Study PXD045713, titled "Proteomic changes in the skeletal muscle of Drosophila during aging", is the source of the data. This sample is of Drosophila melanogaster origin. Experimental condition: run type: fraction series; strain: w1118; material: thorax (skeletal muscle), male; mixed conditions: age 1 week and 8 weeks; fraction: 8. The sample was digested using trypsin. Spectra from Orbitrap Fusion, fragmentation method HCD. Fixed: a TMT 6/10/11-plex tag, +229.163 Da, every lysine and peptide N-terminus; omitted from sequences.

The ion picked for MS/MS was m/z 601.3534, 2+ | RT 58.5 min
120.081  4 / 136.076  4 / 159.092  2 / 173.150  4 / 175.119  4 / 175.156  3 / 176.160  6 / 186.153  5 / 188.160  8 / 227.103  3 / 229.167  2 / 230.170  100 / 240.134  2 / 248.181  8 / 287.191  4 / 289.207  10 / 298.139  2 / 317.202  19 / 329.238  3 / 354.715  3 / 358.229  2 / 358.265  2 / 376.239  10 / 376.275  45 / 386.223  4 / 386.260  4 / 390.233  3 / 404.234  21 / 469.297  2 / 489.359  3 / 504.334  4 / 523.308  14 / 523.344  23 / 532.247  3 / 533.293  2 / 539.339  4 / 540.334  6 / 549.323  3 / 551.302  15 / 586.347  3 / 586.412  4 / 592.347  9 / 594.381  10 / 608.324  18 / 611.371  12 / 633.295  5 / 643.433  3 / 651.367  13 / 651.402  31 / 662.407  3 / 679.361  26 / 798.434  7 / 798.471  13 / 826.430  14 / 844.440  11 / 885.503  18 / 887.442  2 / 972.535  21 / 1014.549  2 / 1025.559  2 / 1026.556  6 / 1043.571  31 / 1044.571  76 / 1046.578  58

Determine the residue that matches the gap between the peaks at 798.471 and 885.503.
Observed difference: 87.032. Matching residue: serine (S). Residue mass: 87.032.

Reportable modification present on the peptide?
Modifications to report: none.

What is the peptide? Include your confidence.
SSFGAFK (confidence 0.99)

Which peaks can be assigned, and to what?
imm. F at 120.08, intact tag at 230.17, a1 at 289.21, b1 at 317.20, y1-H2O at 358.27, a2 at 376.24, y1 at 376.28, b2-H2O at 386.22, b2 at 404.23, a3 at 523.31, y2 at 523.34, b3-H2O at 533.29, b3 at 551.30, p-H2O 2+ at 592.35, y3 at 594.38, b4 at 608.32, a5 at 651.37, y4 at 651.40, b5 at 679.36, a6 at 798.43, y5 at 798.47, b6 at 826.43, y6 at 885.50

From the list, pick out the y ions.
y1, y2, y3, y4, y5 and y6.

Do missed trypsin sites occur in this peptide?
None were missed.

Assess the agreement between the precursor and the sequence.
We calculate m/z 601.3527, so the error is +1.2 ppm.

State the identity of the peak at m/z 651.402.
m/z: 651.402 | Ion: y4 | Description: the last 4 residues (GAFK), charge 1+